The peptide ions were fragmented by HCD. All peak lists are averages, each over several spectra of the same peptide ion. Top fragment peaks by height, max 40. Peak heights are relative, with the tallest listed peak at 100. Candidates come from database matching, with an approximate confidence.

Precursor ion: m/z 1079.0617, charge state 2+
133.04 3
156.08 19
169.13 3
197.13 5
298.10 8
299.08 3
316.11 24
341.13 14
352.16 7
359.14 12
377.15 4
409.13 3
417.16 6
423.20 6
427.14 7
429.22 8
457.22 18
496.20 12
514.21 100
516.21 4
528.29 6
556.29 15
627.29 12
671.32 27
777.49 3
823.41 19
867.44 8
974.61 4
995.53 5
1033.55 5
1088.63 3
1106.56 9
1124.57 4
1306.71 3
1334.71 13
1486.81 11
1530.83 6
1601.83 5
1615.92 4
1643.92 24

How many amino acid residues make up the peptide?
19 amino acid residues.

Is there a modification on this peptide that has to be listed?
Yes, list carbamidomethylation on C18.

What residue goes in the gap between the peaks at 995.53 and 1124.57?
Here the gap is 129.04, a match for glutamate (E) with its residue mass of 129.04.

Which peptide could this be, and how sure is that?
TFAHVDPVKEPIPVIPTC[Carbamidomethyl]H [0.99]

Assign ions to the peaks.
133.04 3 imm C(cam)
156.08 19 y1
169.13 3 PV-CO internal
197.13 5 PV internal
298.10 8 y2-H2O
299.08 3 unassigned
316.11 24 y2
341.13 14 PTC[Carbamidomethyl]-H2O internal
352.16 7 HVD internal
359.14 12 PTC[Carbamidomethyl] internal
377.15 4 unassigned
409.13 3 unassigned
417.16 6 y3
423.20 6 AHVD internal
427.14 7 unassigned
429.22 8 a4
457.22 18 b4
496.20 12 y4-H2O
514.21 100 y4
516.21 4 unassigned
528.29 6 a5
556.29 15 b5
627.29 12 y5
671.32 27 b6
777.49 3 unassigned
823.41 19 y7
867.44 8 b8
974.61 4 unassigned
995.53 5 b9
1033.55 5 y9
1088.63 3 unassigned
1106.56 9 b10-H2O
1124.57 4 b10
1306.71 3 a12
1334.71 13 b12
1486.81 11 y13
1530.83 6 b14
1601.83 5 y14
1615.92 4 a15
1643.92 24 b15

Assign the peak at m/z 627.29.
mz=627.29; ion=y5; description=the last 5 residues (IPTCH), charge 1+

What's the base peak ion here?
The ion y4 gives the peak at m/z 514.21; it corresponds to the last 4 residues (PTCH), charge 1+.

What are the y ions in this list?
y1, y2, y3, y4, y5, y7, y9, y13 and y14.

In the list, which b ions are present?
b4, b5, b6, b8, b9, b10, b12, b14 and b15.